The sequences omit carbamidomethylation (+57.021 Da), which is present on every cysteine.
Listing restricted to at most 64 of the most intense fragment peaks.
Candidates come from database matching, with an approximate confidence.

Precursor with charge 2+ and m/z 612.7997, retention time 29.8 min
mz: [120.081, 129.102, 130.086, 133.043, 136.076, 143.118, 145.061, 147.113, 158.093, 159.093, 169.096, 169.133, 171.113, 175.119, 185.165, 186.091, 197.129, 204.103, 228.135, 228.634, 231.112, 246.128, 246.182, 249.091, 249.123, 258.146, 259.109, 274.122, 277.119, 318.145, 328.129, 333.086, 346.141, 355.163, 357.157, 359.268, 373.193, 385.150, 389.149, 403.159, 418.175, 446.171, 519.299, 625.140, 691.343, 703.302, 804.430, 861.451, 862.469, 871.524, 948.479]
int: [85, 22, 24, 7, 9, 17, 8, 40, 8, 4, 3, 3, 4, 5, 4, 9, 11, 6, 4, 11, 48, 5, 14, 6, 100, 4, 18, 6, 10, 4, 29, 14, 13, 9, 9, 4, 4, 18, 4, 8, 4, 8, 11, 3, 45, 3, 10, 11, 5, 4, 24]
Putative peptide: EFSGLGDCLVK
Chance of being right: 0.99
Other contenders: none in contention
Modifications: only the fixed ones | Theoretical neutral mass: 1223.5856 Da | Matched intensity: 71% | Observed mass: 1223.585 Da | Residues the ladder does not order: E1-F2, G6-D7
Fragment ions: {"y1": 147.113, "y2": 246.182, "y3": 359.268, "y4": 519.299, "y6": 691.343, "y7": 804.430, "y8": 861.451, "y9": 948.479, "b2": 277.119, "y1-H2O": 129.102, "y1-NH3": 130.086, "b2-H2O": 259.109, "b3-H2O": 346.141, "b4-H2O": 403.159, "a2": 249.123, "GL-CO internal": 143.118, "SG internal": 145.061, "GL internal": 171.113, "GLG internal": 228.135, "CL-CO internal": 246.128, "SGL internal": 258.146, "CL internal": 274.122, "GDC internal": 333.086, "CLV internal": 373.193, "DCL internal": 389.149, "LGDC internal": 446.171, "imm. F": 120.081, "imm. C(cam)": 133.043}

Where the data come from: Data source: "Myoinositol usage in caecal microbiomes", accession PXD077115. Sampled organism(s): Gallus gallus. Culture cell pellets washed in PBS, lysed in SDS buffer, SDS-PAGE with in-gel trypsin digestion, C18 stage-tip cleanup; label-free LC-MS/MS on Orbitrap; protein-SIP analysis with Sipros4. Recorded for this sample: material: enrichment culture cell pellet from caecal digesta; treatment: 13C-labelled myo-inositol, 1 mM; dose: 1 mM; time: 8 hour incubation; medium: anaerobic minimal medium, 39 °C. The digest was prepared with trypsin. MS2 spectra: HCD, acquired on Q Exactive HF.